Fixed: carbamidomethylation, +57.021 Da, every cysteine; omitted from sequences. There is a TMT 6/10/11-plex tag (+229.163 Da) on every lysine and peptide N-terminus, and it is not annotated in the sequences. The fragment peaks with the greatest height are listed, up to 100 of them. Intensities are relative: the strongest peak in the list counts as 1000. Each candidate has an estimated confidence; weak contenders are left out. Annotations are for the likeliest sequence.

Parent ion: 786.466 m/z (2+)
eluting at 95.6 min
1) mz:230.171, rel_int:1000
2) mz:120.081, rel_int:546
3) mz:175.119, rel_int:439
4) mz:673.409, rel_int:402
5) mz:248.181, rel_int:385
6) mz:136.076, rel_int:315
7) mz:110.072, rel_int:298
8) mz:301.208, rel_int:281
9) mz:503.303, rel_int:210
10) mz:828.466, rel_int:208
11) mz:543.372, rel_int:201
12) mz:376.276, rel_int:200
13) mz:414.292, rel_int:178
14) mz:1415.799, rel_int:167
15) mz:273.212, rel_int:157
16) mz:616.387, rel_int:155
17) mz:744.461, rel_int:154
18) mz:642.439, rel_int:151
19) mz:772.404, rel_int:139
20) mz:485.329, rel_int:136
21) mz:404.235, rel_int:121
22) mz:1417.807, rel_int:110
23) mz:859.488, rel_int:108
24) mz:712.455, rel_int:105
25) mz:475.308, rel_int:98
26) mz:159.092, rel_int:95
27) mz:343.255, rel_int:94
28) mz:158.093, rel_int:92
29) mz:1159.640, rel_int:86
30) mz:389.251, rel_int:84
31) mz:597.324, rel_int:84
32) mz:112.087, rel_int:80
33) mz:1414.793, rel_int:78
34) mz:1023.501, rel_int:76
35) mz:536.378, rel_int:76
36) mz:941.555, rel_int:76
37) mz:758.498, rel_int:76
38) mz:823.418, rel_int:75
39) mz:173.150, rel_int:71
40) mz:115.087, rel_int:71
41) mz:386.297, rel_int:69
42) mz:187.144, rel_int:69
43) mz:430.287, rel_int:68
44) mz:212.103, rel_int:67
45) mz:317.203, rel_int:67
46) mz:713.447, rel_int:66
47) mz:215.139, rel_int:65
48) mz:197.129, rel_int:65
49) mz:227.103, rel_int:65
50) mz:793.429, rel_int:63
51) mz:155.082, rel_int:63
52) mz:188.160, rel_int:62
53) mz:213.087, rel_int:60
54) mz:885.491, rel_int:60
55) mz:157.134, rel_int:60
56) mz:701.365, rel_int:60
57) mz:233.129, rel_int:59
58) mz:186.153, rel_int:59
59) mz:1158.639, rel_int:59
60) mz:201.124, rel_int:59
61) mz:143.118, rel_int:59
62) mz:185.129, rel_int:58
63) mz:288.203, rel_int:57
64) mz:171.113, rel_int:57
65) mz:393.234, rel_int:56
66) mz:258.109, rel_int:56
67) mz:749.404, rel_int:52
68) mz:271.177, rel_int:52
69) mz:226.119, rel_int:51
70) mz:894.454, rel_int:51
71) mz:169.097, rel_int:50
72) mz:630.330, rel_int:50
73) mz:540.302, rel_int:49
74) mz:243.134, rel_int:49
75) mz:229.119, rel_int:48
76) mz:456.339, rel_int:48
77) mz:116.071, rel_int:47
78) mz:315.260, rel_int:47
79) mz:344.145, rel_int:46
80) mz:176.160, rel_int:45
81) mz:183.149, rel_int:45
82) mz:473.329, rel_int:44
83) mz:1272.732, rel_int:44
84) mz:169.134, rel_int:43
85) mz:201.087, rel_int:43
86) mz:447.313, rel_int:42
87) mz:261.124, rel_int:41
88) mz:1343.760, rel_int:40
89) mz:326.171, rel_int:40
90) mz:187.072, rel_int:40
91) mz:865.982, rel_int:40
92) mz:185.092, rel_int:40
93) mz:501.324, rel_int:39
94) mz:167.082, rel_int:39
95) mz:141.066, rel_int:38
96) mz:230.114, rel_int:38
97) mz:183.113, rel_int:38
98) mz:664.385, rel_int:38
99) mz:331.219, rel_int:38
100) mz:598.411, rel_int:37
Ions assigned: 175.119 y1 +R | 288.203 y2 +L | 389.251 y3 +T | 744.461 y6 +LLE | 859.488 y7 +D | 1158.639 y10 +ALD | 301.208 b1 +A | 414.292 b2 +I | 485.329 b3 +A | 598.411 b4 +L | 713.447 b5 +D | 828.466 b6 +D | 941.555 b7 +L | 158.093 y1-NH3 | 271.177 y2-NH3 | 273.212 a1 | 386.297 a2 | 344.145 LDD internal | 112.087 imm(R-NH3) | 230.171 cleaved tag
Interpretation: AIALDDLLETLR
Match confidence: very strong
Modifications: only the fixed ones
Explained intensity: 32%
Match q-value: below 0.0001
Precursor neutral mass: 1570.917 Da
Probably co-isolated: VDADAALLGEYIAQQLERR [z=3] - 331.219 y2 | 630.330 b4 | 701.365 b5 | 772.404 b6 | 885.491 b7

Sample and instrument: The analysed material came from Synechococcus elongatus PCC 7942 = FACHB-805. Digestion protease: trypsin.